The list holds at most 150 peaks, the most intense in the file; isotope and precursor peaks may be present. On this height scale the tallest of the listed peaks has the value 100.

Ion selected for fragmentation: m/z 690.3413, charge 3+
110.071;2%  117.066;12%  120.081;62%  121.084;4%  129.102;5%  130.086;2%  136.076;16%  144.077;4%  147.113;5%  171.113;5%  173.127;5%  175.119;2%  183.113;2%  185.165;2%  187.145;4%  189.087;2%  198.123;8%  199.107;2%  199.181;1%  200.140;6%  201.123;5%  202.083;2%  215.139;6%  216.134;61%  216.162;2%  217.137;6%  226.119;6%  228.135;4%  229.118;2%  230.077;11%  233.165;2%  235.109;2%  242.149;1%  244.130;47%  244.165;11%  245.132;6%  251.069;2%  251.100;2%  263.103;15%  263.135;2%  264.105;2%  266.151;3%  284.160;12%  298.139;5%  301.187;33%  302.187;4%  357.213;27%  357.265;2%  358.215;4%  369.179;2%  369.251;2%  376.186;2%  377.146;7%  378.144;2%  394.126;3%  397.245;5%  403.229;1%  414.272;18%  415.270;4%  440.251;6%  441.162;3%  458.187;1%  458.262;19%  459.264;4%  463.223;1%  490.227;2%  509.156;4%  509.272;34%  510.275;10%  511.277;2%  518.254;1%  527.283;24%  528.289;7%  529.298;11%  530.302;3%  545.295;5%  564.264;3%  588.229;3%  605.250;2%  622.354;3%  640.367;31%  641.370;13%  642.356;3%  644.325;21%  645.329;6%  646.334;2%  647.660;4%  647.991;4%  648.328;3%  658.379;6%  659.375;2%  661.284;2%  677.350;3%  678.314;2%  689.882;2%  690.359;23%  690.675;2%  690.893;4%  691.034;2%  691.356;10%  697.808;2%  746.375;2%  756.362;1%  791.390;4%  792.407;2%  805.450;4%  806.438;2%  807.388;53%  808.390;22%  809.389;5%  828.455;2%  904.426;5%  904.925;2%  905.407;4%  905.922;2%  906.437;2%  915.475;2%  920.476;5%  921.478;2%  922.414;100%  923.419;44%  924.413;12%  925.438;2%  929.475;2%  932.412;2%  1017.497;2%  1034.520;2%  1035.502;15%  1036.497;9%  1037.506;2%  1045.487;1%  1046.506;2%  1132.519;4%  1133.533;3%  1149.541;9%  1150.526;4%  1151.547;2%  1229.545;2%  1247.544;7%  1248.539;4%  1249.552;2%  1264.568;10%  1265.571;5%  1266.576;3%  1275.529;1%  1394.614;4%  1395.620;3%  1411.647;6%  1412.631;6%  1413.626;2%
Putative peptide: [Carbamidomethyl]-SVITSIFDNLDYDDIGPK (likely, 75%)
Observed mass: 2068.002 Da
Peak assignments: {"147.113": "y1", "244.165": "y2", "301.187": "y3", "414.272": "y4", "529.298": "y5", "644.325": "y6", "807.388": "y7", "922.414": "y8", "1035.502": "y9", "518.254": "y9²⁺", "1149.541": "y10", "1264.568": "y11", "1411.647": "y12", "244.130": "b2", "357.213": "b3", "458.262": "b4", "545.295": "b5", "658.379": "b6", "805.450": "b7", "920.476": "b8", "1034.520": "b9", "129.102": "y1-H2O", "130.086": "y1-NH3", "284.160": "y3-NH3", "397.245": "y4-NH3", "1132.519": "y10-NH3", "1247.544": "y11-NH3", "1394.614": "y12-NH3", "697.808": "y12-NH3²⁺", "226.119": "b2-H2O", "440.251": "b4-H2O", "527.283": "b5-H2O", "640.367": "b6-H2O", "1017.497": "b9-NH3", "117.066": "a1", "216.134": "a2", "171.113": "IG internal", "173.127": "SI-CO internal", "183.113": "SI-H2O internal", "187.145": "IT-CO internal", "189.087": "TS internal", "200.140": "NL-CO internal", "201.123": "SI internal", "202.083": "DN-CO internal", "215.139": "IT internal", "228.135": "NL internal", "229.118": "LD internal", "230.077": "DN internal", "235.109": "FD-CO internal", "263.103": "FD internal", "376.186": "IFD internal", "377.146": "FDN internal", "394.126": "DYD internal", "458.187": "DNLD internal", "463.223": "SIFD internal", "490.227": "IFDN internal", "509.156": "DYDD internal", "120.081": "immonium F", "136.076": "immonium Y", "121.084": "immonium F isotope", "217.137": "a2 isotope", "245.132": "b2 isotope", "264.105": "FD internal isotope", "358.215": "b3 isotope", "459.264": "b4 isotope", "528.289": "b5-H2O isotope", "530.302": "y5 isotope", "641.370": "b6-H2O isotope", "645.329": "y6 isotope", "646.334": "y6 2nd isotope", "808.390": "y7 isotope", "809.389": "y7 2nd isotope", "921.478": "b8 isotope", "923.419": "y8 isotope", "1036.497": "y9 isotope", "1037.506": "y9 2nd isotope", "1248.539": "y11-NH3 isotope", "1249.552": "y11-NH3 2nd isotope", "1265.571": "y11 isotope", "1266.576": "y11 2nd isotope", "1395.620": "y12-NH3 isotope"}

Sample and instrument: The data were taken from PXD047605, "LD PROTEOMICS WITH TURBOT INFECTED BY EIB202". The material is from Scophthalmus maximus. Sample details: material: liver lipid droplets; time: 48 hours post-injection; treatment: PBS injection (control). Cleaved with trypsin. Fragmentation was carried out by HCD, with Q Exactive HF as the instrument.